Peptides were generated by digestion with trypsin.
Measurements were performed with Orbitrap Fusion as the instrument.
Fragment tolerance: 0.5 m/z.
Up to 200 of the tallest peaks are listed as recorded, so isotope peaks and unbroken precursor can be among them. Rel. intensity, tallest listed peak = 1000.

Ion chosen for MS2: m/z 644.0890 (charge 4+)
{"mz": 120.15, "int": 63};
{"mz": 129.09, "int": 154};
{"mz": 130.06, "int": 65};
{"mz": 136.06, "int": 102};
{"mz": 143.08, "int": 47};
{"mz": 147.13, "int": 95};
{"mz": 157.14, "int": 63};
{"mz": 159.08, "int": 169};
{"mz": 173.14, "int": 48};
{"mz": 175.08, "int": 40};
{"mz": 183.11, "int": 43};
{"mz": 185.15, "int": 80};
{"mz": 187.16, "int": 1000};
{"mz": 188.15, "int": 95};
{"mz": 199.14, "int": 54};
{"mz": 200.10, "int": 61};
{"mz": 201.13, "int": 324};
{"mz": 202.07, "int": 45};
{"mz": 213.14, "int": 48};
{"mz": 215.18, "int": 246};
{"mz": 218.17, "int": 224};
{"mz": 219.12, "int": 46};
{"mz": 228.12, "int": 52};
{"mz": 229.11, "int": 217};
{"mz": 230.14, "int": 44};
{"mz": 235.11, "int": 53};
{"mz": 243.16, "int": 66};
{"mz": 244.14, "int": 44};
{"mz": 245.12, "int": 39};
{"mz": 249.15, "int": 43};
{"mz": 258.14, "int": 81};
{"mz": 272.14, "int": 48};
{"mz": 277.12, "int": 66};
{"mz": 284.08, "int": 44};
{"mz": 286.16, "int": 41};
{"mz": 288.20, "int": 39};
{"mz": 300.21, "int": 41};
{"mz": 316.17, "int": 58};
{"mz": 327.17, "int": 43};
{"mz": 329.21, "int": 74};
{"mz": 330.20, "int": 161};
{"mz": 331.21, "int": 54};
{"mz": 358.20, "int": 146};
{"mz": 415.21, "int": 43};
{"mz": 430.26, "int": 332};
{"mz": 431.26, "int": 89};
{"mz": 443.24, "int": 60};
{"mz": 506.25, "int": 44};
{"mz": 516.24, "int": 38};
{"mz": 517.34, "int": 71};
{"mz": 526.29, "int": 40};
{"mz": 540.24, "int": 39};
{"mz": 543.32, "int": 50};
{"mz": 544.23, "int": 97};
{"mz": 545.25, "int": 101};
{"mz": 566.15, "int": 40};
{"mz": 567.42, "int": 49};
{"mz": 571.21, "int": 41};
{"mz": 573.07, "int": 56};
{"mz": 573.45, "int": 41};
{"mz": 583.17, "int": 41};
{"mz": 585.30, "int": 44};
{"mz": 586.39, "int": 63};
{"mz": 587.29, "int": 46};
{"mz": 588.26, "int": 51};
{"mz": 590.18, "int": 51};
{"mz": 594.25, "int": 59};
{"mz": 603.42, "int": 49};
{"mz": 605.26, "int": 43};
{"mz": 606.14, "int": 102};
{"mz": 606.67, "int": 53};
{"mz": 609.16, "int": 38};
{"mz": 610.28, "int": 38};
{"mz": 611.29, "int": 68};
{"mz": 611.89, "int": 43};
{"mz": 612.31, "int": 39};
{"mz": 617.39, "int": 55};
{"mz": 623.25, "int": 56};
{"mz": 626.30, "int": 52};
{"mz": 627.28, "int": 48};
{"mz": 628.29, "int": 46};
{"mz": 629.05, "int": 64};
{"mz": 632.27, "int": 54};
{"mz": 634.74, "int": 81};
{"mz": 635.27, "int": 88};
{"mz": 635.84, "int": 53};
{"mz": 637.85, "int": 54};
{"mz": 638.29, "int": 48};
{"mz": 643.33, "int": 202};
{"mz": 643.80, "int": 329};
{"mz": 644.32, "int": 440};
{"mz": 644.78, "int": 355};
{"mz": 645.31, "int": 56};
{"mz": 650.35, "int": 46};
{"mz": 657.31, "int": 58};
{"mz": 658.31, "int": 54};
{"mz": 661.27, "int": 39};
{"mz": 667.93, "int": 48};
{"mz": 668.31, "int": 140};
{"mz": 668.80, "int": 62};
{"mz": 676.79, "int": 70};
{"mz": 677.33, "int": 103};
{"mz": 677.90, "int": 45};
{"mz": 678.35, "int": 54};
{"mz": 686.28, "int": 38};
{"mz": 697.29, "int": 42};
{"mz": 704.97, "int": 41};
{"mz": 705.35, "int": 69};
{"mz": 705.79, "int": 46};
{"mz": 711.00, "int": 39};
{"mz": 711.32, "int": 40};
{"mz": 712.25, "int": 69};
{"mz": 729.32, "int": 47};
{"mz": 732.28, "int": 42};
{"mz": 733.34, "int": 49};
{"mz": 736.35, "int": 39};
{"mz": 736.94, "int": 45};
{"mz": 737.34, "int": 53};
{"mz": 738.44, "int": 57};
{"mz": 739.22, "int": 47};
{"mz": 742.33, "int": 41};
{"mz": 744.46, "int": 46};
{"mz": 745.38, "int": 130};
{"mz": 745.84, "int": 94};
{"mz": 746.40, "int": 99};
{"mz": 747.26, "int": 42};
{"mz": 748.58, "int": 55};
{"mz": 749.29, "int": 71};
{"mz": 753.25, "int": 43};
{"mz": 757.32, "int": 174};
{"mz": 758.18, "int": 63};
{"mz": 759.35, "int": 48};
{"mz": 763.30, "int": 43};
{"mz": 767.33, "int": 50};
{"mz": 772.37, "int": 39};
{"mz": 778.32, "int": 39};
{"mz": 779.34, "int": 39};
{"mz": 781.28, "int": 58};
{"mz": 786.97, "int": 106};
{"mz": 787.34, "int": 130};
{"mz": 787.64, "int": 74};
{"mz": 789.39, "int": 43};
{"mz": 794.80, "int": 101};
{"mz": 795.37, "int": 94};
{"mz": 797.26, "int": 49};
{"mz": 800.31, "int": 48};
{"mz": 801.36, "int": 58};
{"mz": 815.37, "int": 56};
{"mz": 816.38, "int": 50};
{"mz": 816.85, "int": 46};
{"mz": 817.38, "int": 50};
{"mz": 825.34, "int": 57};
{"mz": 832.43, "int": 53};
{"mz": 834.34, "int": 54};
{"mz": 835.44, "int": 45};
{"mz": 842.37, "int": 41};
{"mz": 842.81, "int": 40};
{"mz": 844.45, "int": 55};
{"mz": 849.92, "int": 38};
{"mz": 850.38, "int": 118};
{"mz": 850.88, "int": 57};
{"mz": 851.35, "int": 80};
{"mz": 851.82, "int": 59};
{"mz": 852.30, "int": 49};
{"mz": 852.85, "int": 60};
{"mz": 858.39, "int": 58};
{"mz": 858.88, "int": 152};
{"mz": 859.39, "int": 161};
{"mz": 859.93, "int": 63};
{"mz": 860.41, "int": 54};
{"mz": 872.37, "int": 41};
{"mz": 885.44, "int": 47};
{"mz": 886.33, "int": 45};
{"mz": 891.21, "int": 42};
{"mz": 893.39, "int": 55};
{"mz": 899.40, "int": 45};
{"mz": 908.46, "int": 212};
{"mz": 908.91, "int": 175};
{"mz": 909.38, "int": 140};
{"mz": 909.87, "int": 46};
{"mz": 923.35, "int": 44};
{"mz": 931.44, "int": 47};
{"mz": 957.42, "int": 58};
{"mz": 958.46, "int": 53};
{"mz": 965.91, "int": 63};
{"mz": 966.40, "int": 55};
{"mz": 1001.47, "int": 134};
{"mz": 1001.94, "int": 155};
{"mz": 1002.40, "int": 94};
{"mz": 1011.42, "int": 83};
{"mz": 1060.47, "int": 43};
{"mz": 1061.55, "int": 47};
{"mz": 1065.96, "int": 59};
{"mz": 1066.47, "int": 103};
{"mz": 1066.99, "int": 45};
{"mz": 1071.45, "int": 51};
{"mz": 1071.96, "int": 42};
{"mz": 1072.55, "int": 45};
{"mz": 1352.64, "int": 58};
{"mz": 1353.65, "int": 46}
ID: TIDLEWVQVHPTGLVKPDDPDAK - firm
Molecular formula: C116H181N29O37
Matched intensity: 27%
Precursor neutral mass: 2572.327 Da
Cleavage: one end was not made by the enzyme
Residues the ladder does not order: T1-I2, L4-E5, H10-V15, P17-D18, P20-D21
Annotation: 187.16: a2, 430.26: y4, 201.13: y2-NH3, 215.18: b2, 218.17: y2, 908.46: y17^2+, 757.32: y7, 159.08: imm(W), 859.39: y16^2+, 330.20: b3, 1001.94: y18^2+, 129.09: y1-H2O, 745.38: y14^2+, 1066.47: y19^2+ or b9-H2O, 677.33: b18^3+ or y13^2+, 606.14: y17^3+, 545.25: y5, 794.80: y15^2+, 147.13: y1, 431.26: y4 isotope, 758.18: y7 isotope, 885.44: y8